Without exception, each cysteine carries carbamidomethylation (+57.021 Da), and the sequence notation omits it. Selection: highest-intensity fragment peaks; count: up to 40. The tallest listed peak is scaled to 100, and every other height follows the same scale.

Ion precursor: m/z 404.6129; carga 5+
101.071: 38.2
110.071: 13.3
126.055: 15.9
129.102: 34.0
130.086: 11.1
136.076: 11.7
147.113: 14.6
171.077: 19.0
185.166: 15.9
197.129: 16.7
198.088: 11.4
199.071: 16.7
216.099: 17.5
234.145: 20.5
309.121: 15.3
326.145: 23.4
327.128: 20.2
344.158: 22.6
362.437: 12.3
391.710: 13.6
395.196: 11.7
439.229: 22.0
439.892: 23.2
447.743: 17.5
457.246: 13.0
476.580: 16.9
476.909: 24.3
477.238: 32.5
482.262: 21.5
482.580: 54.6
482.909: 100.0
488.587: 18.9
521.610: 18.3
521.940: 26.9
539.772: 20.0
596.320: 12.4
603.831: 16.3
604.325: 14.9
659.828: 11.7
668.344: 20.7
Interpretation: QSQLVQEKDHLRGEHSK - 0.99
Modifications: none | Molecular formula: C84H139N29O29 | Theoretical neutral mass: 2018.0293 Da | Precursor error: -0.6 ppm
Fragment ions: a1 101.07, y1-H2O 129.10, y13+++ isotope 521.94, b3-H2O 326.15, b3 344.16, b4-H2O 439.23, y8++ 482.26, y11++ 668.34, y2 234.15, b3-NH3 327.13, y9++ 539.77, y12+++ 488.59, y13+++ 521.61, b2 216.10, b2-NH3 199.07, y10++ 603.83, y1 147.11, imm H 110.07, b4 457.25, y11-NH3++ 659.83, b2-H2O 198.09, y1-NH3 130.09

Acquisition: In terms of species, the sample is from Homo sapiens. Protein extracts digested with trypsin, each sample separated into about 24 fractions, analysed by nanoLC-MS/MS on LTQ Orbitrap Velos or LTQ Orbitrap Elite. The sample was digested using trypsin. Fragmentation was carried out by HCD.